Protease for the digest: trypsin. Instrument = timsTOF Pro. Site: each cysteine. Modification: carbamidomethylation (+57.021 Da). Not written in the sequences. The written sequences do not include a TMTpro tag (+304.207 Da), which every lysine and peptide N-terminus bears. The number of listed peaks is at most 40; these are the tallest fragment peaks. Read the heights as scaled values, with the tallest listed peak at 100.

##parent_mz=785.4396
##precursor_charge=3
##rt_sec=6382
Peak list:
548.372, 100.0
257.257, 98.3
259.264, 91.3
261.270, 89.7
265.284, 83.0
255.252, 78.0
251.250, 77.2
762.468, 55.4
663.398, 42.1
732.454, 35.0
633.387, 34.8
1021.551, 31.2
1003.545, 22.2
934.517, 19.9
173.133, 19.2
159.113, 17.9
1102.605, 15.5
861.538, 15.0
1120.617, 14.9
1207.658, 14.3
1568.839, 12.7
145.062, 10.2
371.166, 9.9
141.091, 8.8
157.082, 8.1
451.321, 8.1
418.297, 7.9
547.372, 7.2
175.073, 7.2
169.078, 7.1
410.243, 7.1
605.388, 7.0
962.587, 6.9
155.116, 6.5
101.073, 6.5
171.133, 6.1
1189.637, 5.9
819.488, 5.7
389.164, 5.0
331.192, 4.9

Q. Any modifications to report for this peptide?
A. No reportable modification.

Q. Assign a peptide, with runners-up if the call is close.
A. LSQVSDSVSGQTVVDPK
Chance of being right: 0.99

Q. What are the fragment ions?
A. internal-SG at 145.062, internal-VSDS at 389.164, b1 at 418.297, y1 at 451.321, y2 at 548.372, a3 at 605.388, b3 at 633.387, y3 at 663.398, b4 at 732.454, y4 at 762.468, b5 at 819.488, y5 at 861.538, b6 at 934.517, y6 at 962.587, b7-18 at 1003.545, b7 at 1021.551, b8-18 at 1102.605, b8 at 1120.617, b9-18 at 1189.637, b9 at 1207.658